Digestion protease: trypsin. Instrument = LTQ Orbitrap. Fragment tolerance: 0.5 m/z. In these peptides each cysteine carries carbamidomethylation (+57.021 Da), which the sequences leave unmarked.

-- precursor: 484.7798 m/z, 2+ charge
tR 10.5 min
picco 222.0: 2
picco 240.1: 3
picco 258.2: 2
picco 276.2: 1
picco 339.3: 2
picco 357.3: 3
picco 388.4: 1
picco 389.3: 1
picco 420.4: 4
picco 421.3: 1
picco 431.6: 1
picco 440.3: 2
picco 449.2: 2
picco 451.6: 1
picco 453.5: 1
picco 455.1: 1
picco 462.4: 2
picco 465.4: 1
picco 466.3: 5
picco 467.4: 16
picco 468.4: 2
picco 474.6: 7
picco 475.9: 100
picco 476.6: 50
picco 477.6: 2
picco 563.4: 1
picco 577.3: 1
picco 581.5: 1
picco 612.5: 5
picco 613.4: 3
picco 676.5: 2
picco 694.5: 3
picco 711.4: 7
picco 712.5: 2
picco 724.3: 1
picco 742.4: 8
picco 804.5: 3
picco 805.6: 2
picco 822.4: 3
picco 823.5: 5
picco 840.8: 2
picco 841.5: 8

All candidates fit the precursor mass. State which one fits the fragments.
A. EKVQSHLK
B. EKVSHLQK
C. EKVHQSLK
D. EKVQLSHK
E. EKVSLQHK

The answer is B, EKVSHLQK. The number of matched b and y ions is 6 for A, 9 for B, 6 for C, 6 for D and 6 for E.

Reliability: 99%
Fragment assignments: b2-18 = 240.1 | b3-18 = 339.3 | b3 = 357.3 | y7(2+) = 420.4 | p-18(2+) = 475.9 | b6-18 = 676.5 | y6 = 711.4 | y6 13C = 712.5 | b7-18 = 804.5 | b7-18 13C = 805.6 | b7 = 822.4